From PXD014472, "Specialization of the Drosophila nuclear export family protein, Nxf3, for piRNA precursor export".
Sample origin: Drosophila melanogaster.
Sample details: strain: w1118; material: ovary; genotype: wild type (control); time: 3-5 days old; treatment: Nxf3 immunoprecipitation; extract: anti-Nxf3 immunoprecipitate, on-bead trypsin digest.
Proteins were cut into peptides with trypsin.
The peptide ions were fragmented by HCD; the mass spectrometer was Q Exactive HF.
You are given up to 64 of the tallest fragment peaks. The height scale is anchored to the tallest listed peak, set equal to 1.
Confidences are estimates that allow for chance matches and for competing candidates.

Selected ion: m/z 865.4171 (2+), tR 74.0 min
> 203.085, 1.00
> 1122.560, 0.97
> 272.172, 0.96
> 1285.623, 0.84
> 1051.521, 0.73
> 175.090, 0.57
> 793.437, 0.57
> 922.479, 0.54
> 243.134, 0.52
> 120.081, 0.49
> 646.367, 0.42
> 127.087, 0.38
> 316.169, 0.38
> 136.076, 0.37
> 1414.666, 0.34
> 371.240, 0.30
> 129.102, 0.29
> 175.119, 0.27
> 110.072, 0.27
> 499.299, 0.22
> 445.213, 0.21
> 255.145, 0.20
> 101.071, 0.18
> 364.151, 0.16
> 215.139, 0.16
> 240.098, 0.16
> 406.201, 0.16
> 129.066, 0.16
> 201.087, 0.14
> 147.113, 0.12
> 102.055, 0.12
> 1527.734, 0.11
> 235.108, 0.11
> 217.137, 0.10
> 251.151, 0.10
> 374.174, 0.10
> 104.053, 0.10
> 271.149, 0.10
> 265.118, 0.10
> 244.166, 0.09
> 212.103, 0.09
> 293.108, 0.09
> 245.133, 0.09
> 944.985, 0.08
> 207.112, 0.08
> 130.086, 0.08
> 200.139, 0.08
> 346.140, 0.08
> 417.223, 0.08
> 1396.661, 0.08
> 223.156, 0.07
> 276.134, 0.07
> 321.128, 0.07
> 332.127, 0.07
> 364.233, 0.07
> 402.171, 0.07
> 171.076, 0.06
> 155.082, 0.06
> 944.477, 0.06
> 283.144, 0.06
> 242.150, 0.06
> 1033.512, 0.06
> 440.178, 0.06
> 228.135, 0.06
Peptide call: AMLEYAEEFFQVPR
ID confidence: 0.99
Modifications: none; Elemental formula: C80H116N18O23S; Share of listed intensity explained: 80%; Cleavages seen: 12 of 13; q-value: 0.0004; Species: Drosophila melanogaster; Precursor neutral mass: 1728.820 Da
Ions assigned:
101.07	Imm-Q
102.06	Imm-E
104.05	Imm-M
120.08	Imm-F
136.08	Imm-Y
175.09	a(2)+
175.12	y(1)+
200.14	int QV-CO
201.09	int AE
203.09	b(2)+
207.11	int YA-CO
215.14	int LE-CO
217.14	int ML-CO
228.14	int QV
235.11	int YA
243.13	int LE
245.13	int ML
255.15	y(2)-NH3+
272.17	y(2)+
276.13	int FQ
316.17	b(3)+
346.14	int EYA-H2O
364.15	int EYA
371.24	y(3)+
374.17	int MLE
406.20	int LEY
445.21	b(4)+
499.30	y(4)+
646.37	y(5)+
793.44	y(6)+
922.48	y(7)+
1033.51	y(8)-H2O+
1051.52	y(8)+
1122.56	y(9)+
1285.62	y(10)+
1396.66	y(11)-H2O+
1414.67	y(11)+